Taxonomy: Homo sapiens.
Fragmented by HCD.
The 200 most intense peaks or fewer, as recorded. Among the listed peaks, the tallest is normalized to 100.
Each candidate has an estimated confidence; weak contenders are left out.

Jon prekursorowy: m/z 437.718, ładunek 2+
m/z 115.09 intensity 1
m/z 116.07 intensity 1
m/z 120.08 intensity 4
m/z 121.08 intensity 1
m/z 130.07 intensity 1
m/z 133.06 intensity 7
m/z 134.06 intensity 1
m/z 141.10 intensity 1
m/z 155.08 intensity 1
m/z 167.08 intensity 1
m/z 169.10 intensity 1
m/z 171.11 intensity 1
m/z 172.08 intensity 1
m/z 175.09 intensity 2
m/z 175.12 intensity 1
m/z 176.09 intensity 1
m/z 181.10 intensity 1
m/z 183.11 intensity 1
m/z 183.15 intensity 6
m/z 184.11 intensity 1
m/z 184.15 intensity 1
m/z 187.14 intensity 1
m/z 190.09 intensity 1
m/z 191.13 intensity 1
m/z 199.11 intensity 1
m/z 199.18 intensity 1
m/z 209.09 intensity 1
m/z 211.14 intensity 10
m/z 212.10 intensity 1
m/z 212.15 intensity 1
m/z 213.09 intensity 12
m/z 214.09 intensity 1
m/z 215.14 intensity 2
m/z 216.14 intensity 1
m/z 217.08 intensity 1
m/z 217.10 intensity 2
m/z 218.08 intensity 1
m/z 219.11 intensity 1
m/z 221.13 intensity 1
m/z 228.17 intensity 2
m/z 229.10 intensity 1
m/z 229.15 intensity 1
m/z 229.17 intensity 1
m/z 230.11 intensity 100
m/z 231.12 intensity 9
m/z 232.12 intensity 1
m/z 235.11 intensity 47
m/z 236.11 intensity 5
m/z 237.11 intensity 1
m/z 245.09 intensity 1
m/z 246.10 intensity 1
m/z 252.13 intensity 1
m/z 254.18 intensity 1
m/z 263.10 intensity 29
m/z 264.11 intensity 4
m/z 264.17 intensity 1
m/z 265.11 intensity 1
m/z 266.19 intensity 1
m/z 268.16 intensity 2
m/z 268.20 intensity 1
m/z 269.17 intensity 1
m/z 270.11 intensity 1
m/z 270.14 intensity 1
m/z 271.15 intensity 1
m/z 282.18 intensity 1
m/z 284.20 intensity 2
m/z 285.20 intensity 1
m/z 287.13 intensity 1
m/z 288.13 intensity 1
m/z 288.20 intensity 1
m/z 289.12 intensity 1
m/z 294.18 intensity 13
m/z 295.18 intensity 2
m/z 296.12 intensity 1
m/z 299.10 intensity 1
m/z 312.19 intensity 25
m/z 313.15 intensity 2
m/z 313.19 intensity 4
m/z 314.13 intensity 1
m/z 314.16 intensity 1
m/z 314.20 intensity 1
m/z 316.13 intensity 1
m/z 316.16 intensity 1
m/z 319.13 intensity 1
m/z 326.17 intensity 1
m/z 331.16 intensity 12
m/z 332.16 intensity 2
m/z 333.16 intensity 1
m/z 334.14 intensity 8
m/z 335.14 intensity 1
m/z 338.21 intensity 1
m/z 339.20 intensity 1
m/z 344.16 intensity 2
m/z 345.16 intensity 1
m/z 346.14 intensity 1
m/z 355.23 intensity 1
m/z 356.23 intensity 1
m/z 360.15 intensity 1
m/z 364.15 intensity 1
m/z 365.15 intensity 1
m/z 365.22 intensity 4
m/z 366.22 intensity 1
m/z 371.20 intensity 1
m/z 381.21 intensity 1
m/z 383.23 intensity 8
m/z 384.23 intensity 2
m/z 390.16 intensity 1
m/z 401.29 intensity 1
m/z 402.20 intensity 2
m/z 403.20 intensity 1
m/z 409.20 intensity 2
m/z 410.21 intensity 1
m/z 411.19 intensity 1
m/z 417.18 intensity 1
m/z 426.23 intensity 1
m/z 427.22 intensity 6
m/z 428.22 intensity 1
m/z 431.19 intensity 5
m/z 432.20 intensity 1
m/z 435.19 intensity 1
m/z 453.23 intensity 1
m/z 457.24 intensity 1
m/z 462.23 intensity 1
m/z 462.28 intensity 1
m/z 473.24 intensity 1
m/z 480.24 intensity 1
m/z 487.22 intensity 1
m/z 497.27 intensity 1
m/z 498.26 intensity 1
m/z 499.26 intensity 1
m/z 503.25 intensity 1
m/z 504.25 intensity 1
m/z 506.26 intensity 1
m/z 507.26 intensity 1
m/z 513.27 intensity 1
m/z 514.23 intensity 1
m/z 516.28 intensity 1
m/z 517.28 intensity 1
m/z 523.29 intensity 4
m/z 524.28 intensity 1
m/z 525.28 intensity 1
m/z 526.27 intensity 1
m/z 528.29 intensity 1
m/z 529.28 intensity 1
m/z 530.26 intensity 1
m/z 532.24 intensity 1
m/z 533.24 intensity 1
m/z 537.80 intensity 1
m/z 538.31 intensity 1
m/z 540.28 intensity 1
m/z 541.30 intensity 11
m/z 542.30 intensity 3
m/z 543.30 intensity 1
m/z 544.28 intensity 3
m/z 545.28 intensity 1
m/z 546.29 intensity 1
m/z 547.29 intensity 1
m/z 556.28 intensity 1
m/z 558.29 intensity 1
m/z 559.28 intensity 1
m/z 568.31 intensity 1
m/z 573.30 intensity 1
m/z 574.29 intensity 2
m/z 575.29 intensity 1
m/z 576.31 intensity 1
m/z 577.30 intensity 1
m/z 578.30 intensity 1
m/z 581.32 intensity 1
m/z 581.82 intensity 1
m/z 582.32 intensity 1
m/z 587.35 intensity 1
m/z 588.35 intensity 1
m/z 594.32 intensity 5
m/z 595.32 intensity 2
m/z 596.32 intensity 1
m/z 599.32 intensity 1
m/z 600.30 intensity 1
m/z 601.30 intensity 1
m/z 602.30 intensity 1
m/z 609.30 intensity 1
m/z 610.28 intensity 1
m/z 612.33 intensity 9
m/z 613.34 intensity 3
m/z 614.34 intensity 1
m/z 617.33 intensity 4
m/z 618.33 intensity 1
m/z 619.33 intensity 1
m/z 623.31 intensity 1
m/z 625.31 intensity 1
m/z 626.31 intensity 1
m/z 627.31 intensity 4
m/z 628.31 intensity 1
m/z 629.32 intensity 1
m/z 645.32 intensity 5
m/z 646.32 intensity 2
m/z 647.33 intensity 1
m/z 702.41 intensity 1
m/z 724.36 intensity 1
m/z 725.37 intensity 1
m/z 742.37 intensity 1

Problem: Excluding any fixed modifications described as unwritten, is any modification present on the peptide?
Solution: No, none to report.

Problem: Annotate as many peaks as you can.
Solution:
120.08: imm F
121.08: imm F iso1
133.06: y1
134.06: y1 iso1
141.10: int(AP-CO)
169.10: int(AP)
171.11: int(TP-CO)
181.10: int(TP-H2O)
183.15: int(PL-CO)
184.15: int(PL-CO) iso1
187.14: int(LT-CO)
199.11: int(TP)
211.14: int(PL)
212.10: y2-H2O
212.15: int(PL) iso1
213.09: y2-NH3
214.09: y2-NH3 iso1
215.14: int(LT)
216.14: int(LT) iso1
219.11: int(FA)
230.11: y2
231.12: y2 iso1
232.12: y2 iso2
235.11: a2
236.11: a2 iso1
237.11: a2 iso2
245.09: b2-H2O
246.10: b2-H2O iso1
263.10: b2
264.11: b2 iso1
265.11: b2 iso2
282.18: int(APL)
294.18: int(PLT-H2O)
295.18: int(PLT-H2O) iso1
312.19: int(PLT)
313.15: y3-H2O
313.19: int(PLT) iso1
314.20: int(PLT) iso2
316.13: b3-H2O
316.16: int(FAP)
331.16: y3
332.16: y3 iso1
334.14: b3
335.14: b3 iso1
383.23: int(APLT)
384.23: int(APLT) iso1
403.20: a4
426.23: y4-H2O
427.22: y4-NH3
428.22: y4-NH3 iso1
431.19: b4
432.20: b4 iso1
516.28: a5
517.28: a5 iso1
523.29: y5-H2O
526.27: b5-H2O
541.30: y5
542.30: y5 iso1
543.30: y5 iso2
544.28: b5
545.28: b5 iso1
594.32: y6-H2O
595.32: y6-H2O iso1
596.32: y6-H2O iso2
612.33: y6
613.34: y6 iso1
614.34: y6 iso2
617.33: a6
618.33: a6 iso1
619.33: a6 iso2
627.31: b6-H2O
628.31: b6-H2O iso1
629.32: b6-H2O iso2
645.32: b6
646.32: b6 iso1
647.33: b6 iso2
724.36: b7-H2O
725.37: b7-H2O iso1
742.37: b7

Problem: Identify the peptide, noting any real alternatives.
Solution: DFAPLTPN
Conf.: near certain, 99%

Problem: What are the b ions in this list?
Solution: b2, b3, b4, b5, b6 and b7.

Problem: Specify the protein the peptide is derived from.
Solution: Protein VAC14 homolog (VAC14, Q08AM6), residues 6 to 13.